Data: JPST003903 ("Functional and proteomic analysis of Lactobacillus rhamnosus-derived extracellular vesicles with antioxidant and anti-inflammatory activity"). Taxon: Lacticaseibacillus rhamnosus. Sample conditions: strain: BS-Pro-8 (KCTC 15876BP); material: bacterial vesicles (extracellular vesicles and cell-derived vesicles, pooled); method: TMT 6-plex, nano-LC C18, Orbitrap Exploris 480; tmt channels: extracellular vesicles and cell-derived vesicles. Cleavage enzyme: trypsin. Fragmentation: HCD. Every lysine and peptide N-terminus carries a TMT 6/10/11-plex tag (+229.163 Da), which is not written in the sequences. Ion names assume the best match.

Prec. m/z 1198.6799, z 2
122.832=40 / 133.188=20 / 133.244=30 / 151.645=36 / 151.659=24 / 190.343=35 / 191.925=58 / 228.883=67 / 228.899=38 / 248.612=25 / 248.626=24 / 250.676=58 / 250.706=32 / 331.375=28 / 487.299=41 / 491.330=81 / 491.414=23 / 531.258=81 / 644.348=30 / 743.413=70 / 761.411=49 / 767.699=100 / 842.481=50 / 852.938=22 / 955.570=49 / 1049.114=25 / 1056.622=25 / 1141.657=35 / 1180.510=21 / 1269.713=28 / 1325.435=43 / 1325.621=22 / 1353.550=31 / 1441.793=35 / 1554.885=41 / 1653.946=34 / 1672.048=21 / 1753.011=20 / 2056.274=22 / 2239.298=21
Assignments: {"b3+": 531.258, "b4+": 644.348, "b5+": 743.413, "b6+": 842.481, "b7+": 955.570, "b8+": 1056.622, "y8+": 1141.657, "y10+": 1269.713, "y12+": 1441.793, "y13+": 1554.885, "y14+": 1653.946, "y15+": 1753.011}
Assignment: DADLVVITAGAPQKPGETR
ID confidence: fairly high, 90%
Molecular formula: C99[13C]8H180N26[15N]2O33
Calculated monoisotopic mass: 2395.3477 Da
Error: -1.0 ppm
Intensity explained: 33%
Backbone bonds with an ion: 8 of 18
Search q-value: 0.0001
Neutral mass: 2395.345 Da
Order not shown by the fragments: D1-D3, G10-A11, P12-R19